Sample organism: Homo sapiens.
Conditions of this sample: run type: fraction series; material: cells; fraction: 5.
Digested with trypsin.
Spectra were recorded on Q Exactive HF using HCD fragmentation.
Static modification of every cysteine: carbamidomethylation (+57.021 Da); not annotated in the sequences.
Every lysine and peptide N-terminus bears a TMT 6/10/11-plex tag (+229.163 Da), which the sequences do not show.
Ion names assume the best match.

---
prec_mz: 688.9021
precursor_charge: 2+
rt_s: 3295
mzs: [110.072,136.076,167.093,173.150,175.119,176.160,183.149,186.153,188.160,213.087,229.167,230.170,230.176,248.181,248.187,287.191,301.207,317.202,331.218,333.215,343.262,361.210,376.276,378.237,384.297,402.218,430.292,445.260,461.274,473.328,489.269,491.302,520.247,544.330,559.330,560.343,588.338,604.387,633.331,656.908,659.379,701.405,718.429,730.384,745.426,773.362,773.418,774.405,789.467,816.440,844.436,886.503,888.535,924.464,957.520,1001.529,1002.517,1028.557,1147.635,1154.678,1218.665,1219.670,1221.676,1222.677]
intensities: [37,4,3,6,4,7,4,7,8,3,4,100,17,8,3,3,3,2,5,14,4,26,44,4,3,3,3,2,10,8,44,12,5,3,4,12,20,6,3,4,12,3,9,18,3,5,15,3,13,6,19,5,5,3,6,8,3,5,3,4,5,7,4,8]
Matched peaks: y1 (376.276) | y2 (491.302) | y3 (604.387) | y4 (718.429) | y5 (789.467) | y6 (888.535) | b1 (361.210) | b2 (489.269) | b3 (588.338) | b4 (659.379) | b5 (773.418) | b6 (886.503) | b7 (1001.529) | y4-NH3 (701.405) | a1 (333.215) | a2 (461.274) | a3 (560.343) | a5 (745.426) | tag ion (230.170)
Rank 1: MQVANIDK
Probability correct: 0.99
Formula: C54[13C]8H107N13[15N]2O17S
Precursor mass error: -0.2 ppm
Cleavages seen: 7 of 7
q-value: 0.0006
Protein match: Mitochondrial inner membrane m-AAA protease component paraplegin (SPG7, Q9UQ90)
Residues: 214-221
Taxon: Homo sapiens
Order not fixed by the main ion series: none